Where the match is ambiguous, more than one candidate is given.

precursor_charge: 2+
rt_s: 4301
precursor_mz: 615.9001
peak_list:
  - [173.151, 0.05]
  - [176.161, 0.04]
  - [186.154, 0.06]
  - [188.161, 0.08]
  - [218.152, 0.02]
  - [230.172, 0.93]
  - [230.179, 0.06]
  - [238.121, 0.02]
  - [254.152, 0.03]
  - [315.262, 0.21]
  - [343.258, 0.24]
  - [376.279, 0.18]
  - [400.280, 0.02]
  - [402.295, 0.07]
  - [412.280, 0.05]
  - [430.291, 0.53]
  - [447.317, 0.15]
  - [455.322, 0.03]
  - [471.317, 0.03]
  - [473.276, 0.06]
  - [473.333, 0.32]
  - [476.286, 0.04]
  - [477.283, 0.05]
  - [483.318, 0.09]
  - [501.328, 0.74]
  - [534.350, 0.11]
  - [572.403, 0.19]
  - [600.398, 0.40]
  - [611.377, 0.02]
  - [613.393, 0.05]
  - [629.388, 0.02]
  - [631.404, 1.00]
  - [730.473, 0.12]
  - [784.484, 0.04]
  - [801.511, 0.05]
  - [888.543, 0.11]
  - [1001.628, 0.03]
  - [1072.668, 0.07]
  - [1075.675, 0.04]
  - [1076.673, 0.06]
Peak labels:
376.279 y1
447.317 y2
534.350 y3
631.404 y4
730.473 y5
801.511 y6
888.543 y7
343.258 b1
430.291 b2
501.328 b3
600.398 b4
784.484 b6
613.393 y4-H2O
412.280 b2-H2O
483.318 b3-H2O
315.262 a1
402.295 a2
473.333 a3
572.403 a4
230.172 whole tag
ID: [TMT6plex]-LSAVPSAK[TMT6plex] [99%]
Mods: a TMT 6/10/11-plex tag on the N-terminus and a TMT 6/10/11-plex tag on K8
Formula: C50[13C]8H101N11[15N]2O15
Calculated monoisotopic mass: 1229.7749 Da
Error: +8.7 ppm
Bond coverage: 7 of 7
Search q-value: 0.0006
Protein's organism: Desulfitobacterium hafniense
Residues the ladder does not order: none

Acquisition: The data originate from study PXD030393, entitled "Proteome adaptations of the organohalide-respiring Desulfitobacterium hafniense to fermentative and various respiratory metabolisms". Source species: Desulfitobacterium hafniense DCB-2. The sample: strain: DCB-2; material: cells; extract: OFF-Gel peptide fraction; fraction: 12. Protein digestion was performed with trypsin. Fragmentation was carried out by HCD, with Orbitrap Fusion Lumos as the instrument.